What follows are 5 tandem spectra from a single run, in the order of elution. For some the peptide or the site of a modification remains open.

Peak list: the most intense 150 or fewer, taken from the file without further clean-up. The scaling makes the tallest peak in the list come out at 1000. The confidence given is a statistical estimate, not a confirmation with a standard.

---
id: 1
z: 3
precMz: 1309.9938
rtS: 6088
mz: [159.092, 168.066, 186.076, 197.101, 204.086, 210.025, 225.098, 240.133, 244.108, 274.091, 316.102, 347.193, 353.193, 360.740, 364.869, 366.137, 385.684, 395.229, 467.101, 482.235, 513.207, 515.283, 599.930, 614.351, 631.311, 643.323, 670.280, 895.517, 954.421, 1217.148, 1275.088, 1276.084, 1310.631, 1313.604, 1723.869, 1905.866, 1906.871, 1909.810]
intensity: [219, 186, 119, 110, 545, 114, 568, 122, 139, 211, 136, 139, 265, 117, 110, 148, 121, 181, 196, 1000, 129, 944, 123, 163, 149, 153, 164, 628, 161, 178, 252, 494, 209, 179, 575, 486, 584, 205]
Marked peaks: 482.24 b4 | 515.28 y5 | 895.52 y9 | 225.10 b2 | 353.19 b3 | 614.35 y6 | 347.19 y3 | 240.13 int. PAA | 197.10 a2
Leading candidate: SHKEPYYDYAGAFQC[+57.0215]LKDGAGDVAFIKPLAVPAAEK via the M+1 peak
Estimated confidence: 55%

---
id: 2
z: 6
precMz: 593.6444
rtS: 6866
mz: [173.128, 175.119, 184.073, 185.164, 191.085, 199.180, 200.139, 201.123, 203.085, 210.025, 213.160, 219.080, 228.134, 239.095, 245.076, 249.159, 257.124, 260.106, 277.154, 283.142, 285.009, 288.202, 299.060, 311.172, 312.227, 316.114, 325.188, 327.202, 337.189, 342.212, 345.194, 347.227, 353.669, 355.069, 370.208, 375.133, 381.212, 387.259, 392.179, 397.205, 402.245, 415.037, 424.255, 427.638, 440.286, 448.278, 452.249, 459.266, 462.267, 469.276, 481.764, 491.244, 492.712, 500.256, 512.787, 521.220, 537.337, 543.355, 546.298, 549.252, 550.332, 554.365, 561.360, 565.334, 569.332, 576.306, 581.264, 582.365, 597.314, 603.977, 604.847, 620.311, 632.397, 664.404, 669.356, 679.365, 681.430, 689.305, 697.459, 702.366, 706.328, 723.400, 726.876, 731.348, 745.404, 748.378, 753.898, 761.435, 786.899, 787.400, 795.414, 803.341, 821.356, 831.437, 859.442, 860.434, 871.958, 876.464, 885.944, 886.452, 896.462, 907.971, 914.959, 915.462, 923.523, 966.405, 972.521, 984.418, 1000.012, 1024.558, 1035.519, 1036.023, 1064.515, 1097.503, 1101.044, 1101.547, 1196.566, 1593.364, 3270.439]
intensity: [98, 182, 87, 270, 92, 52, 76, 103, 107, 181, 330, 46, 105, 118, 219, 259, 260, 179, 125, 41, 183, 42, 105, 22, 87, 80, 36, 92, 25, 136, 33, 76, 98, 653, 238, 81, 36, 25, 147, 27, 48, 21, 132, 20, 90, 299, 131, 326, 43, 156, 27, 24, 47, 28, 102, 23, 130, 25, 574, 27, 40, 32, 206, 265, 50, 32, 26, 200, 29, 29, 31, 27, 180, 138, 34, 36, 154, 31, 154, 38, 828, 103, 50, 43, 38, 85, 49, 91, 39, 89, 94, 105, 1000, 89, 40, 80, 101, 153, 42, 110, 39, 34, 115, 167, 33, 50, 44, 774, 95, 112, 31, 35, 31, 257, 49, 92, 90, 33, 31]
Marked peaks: 260.11 b3 | 915.46 y16 2+ | 1024.56 y9 | 203.09 b2 | 723.40 y6 | 512.79 y9 2+ | 726.88 y13 2+ | 569.33 y10 2+ | 462.27 y8 2+ | 669.36 y12 2+ | 923.52 y8 | 604.85 y11 2+
Leading candidate: MAGLGLYGHYVRPH[+15.9949]VGTYLDEAITSIKGYLDK via the M+3 peak
Estimated confidence: 30%
Lower-ranked matches: MAGLGLYGH[+15.9949]YVRPHVGTYLDEAITSIKGYLDK via the M+3 peak (prob. 30%); MAGLGLYGHYVRP[+15.9949]HVGTYLDEAITSIKGYLDK via the M+3 peak (prob. 20%); M[+15.9949]AGLGLYGHYVRPHVGTYLDEAITSIKGYLDK via the M+3 peak (prob. 5%)
The site of the modification is ambiguous.

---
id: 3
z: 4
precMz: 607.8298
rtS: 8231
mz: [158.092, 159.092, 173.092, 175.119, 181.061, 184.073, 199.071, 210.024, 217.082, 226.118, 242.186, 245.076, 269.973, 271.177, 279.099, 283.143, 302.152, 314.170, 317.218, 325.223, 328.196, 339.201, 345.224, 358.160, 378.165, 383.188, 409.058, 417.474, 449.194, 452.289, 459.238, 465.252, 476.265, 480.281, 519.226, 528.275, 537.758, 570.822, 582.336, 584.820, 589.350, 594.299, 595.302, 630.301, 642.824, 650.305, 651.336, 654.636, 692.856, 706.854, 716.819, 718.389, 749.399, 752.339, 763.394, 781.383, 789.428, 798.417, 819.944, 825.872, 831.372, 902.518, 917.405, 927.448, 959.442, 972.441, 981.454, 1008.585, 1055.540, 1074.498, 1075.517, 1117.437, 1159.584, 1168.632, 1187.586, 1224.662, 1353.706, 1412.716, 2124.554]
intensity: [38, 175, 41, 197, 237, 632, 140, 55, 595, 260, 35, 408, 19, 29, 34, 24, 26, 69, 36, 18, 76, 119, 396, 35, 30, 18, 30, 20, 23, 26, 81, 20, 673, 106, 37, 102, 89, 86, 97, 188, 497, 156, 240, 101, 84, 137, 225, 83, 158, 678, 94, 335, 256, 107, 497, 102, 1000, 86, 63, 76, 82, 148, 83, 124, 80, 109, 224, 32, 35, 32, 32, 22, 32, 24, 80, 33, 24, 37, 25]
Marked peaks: 789.43 y7 | 706.85 b12 2+ | 476.27 y4 | 217.08 a2 | 763.39 b13 2+ | 589.35 y5 | 245.08 b2 | 345.22 y3 | 718.39 y6 | 226.12 int. PQ | 175.12 y1 | 594.30 b10 2+ | 902.52 y8 | 339.20 int. IPQ | 537.76 b9 2+ | 642.82 b11 2+ | 831.37 b7 | 459.24 y4-NH3 | 1187.59 b10 | 328.20 y3-NH3 | 314.17 int. IAE | 819.94 b14 2+ | 158.09 y1-NH3 | 1412.72 b12 | 242.19 int. LK | 358.16 b3 | 1074.50 b9 | 271.18 y2-NH3 | 302.15 int. IMG | 452.29 int. IPQL
Leading candidate: DELKETDSRIPQLIAEIMGLR via the M+1 peak
Estimated confidence: 99%
Intensity explained: 59%
Bond coverage: 14 of 20
Residues the ladder does not order: D1-E2, K4-D7, S8-R9, G19-L20

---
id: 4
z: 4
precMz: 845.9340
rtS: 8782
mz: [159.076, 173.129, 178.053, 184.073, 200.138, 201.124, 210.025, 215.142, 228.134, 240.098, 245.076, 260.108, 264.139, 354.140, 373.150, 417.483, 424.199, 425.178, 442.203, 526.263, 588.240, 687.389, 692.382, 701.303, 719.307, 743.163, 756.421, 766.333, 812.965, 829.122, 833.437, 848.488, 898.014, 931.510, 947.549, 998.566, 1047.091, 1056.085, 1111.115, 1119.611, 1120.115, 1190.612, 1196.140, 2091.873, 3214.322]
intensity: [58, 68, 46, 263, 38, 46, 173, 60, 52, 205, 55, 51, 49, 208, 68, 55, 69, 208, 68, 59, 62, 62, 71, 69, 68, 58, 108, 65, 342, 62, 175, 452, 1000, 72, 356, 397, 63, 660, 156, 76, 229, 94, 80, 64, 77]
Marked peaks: 898.01 y16 2+ | 848.49 y15 2+ | 947.55 y17 2+ | 812.97 y14 2+ | 1120.12 y20 2+ isotope | 354.14 b3-NH3 | 425.18 b4-NH3 | 240.10 b2-NH3 | 1111.12 y20-NH3 2+ | 756.42 y13 2+ | 1119.61 y20 2+ | 692.38 y12 2+ | 424.20 b4-H2O | 701.30 b7-H2O | 719.31 b7 | 442.20 b4 | 173.13 int. TV-CO | 1047.09 y19-NH3 2+ | 588.24 b5-NH3 | 201.12 int. TV
Leading candidate: QQNAYGGFSSTQDTVVALQALALYSTRVFSR via the M+2 peak
Estimated confidence: 90%
Intensity explained: 58%
Bond coverage: 9 of 30
Residues the ladder does not order: Q1-A4, Y5-G7, F8-T11, Q12-T14, A20-R31

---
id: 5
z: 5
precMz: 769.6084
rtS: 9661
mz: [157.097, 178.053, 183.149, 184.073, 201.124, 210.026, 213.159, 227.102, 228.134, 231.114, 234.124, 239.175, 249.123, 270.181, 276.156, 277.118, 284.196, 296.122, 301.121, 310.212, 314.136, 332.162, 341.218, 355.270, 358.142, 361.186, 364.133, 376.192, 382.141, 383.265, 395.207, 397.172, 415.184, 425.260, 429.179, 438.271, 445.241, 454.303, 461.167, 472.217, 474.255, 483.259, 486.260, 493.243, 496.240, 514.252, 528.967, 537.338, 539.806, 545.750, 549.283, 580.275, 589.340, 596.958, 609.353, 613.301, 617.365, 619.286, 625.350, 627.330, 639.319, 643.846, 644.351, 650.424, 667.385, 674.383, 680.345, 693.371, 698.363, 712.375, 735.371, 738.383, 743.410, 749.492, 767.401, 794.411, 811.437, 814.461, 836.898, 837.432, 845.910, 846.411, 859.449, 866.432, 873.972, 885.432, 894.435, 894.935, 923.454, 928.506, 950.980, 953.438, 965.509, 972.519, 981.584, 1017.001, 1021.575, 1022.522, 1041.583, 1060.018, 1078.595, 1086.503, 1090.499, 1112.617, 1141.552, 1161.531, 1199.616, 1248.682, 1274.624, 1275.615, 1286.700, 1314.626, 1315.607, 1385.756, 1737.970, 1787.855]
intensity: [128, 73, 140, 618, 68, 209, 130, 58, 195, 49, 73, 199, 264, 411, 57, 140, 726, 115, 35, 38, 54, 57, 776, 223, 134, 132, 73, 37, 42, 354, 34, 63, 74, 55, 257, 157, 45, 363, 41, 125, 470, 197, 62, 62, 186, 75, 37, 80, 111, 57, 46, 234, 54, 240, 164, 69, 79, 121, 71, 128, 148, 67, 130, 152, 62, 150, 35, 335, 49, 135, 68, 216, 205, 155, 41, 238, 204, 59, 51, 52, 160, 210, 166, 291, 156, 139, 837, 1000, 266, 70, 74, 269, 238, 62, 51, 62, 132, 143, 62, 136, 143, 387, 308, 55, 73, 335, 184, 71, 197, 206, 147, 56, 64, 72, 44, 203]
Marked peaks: 894.94 y16 2+ isotope | 894.44 y16 2+ | 341.22 int. LVQ | 284.20 b3 | 474.26 y4 | 270.18 int. AVV | 383.27 b4 | 1161.53 y10 | 1090.50 y9 | 953.44 y8 | 429.18 int. PEMA | 355.27 a4 | 846.41 y15 2+ isotope | 811.44 b8 | 1787.86 y16 | 1274.62 y11 | 609.35 b6 | 845.91 y15 2+ | 438.27 int. PLVQ | 650.42 int. PLVQVL | 639.32 int. PEMAPL | 885.43 y16-H2O 2+ | 1060.02 y19 2+ | 358.14 int. PEM | 1021.58 b10 | 296.12 int. PSE-H2O | 537.34 int. PLVQV | 514.25 int. PSETV | 415.18 int. PSET | 950.98 y17 2+ | 1141.55 y20 2+ | 364.13 int. YSM-H2O | 1248.68 b12 | 735.37 y6 | 276.16 y2 | 545.75 y9 2+ | 332.16 int. SML | 314.14 int. PSE | 836.90 y15-H2O 2+ | 382.14 int. YSM | 310.21 int. PLV
Leading candidate: LAVVPEMAPLVQVLVYSMLPSETVIAHSMNFPTEK via the M+3 peak
Estimated confidence: 95%
Intensity explained: 48%
Bond coverage: 18 of 34
Residues the ladder does not order: L1-V3, P5-E6, M7-A8, P9-L10, V11-Q12, V13-V15, S17-M18, S21-V24, S28-M29, N30-F31, P32-T33, E34-K35

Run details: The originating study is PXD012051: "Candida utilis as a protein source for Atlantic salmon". Source species: Salmo salar. The sample: material: blood plasma. The digesting enzyme was trypsin. Instrument | Q Exactive.